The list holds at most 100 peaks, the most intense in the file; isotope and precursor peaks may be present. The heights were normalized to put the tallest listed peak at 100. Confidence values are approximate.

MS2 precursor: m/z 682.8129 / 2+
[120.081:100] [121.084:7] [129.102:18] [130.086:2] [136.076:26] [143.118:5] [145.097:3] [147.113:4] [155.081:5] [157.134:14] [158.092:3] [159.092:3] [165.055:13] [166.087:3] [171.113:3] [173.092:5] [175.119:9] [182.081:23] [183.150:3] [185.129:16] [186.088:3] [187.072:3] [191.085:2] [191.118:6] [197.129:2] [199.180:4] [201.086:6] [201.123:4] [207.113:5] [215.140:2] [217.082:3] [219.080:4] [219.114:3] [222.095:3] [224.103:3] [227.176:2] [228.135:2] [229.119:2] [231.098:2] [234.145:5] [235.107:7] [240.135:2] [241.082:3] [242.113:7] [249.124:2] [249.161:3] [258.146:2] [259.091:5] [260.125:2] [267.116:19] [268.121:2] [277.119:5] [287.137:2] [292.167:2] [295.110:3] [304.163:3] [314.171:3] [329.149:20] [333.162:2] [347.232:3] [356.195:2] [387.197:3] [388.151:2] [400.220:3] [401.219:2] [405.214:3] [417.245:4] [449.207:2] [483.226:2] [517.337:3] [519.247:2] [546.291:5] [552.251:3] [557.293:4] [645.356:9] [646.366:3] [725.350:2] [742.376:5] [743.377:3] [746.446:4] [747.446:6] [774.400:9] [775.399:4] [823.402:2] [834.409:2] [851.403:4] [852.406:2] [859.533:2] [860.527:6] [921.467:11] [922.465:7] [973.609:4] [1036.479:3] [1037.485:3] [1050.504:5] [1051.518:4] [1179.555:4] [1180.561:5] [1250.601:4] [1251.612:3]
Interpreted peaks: {"182.081": "y1 +Y", "329.149": "y2 +F", "295.110": "b2 +MY", "552.251": "b4 +KE", "851.403": "b7 +EGL", "483.226": "b8^2 +N", "1036.479": "b9 +A", "267.116": "a2", "823.402": "a7", "356.195": "internal GLNA", "120.081": "Imm-F", "136.076": "Imm-Y", "121.084": "Imm-F iso1", "268.121": "a2 iso1", "852.406": "b7 iso1", "1037.485": "b9 iso1"}
Putative IDs:
* MYKEEGLNAFY	leaning, 65%

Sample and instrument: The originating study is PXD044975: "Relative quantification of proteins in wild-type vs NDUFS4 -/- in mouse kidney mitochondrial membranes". The biological source of the sample is Mus musculus. The study examines how loss of complex I subunit NDUFS4, in a mouse model of Leigh syndrome, affects complex I structure, assembly and function. This dataset gives label-free relative quantification of proteins in kidney mitochondrial membranes from wild-type and ndufs4 knockout littermates, with repeated injections of one sample per genotype. The sample: material: kidney mitochondrial membranes; genotype: Ndufs4 knockout (-/-); health: Leigh syndrome model; time: age 4-5 weeks. The protease used was trypsin. The instrument in this experiment was Q Exactive HF; ions were fragmented by HCD.